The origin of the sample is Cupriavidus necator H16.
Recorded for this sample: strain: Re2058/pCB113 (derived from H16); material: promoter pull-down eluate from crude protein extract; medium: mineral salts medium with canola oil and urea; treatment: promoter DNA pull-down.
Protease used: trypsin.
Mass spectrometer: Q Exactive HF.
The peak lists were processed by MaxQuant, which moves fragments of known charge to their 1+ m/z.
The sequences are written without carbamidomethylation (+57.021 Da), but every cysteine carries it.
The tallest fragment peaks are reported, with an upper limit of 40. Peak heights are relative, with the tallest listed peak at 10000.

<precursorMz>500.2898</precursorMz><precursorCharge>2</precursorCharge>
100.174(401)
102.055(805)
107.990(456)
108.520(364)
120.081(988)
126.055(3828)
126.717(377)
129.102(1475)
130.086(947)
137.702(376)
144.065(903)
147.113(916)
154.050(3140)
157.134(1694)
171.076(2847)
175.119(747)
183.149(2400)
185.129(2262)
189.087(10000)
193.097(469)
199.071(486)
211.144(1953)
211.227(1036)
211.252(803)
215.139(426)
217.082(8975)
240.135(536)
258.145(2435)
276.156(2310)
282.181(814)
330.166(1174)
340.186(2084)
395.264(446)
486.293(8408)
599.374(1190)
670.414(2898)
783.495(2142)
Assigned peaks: 189.087 -> a2 | 217.082 -> b2 | 486.293 -> y4 | 670.414 -> y6 | 258.145 -> y2-18 | 183.149 -> internal LP-28 | 276.156 -> y2 | 185.129 -> internal IA | 783.495 -> y7 | 340.186 -> internal PIE | 211.144 -> internal LP | 157.134 -> internal IA-28 | 129.102 -> y1-18 | 599.374 -> y5 | 330.166 -> b3 | 130.086 -> y1-17 | 147.113 -> y1 | 282.181 -> internal ALP | 102.055 -> Imm-E | 199.071 -> b2-18 | 395.264 -> internal IALP
Interpretation: SEIALPIEK
Confidence: firm, 99%
Modifications: none; Chemical formula: C45H78N10O15; Calculated mass: 998.5648 Da; Bond coverage: 6 of 8; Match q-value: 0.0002; Taxon: Cupriavidus necator; Measured neutral mass: 998.565 Da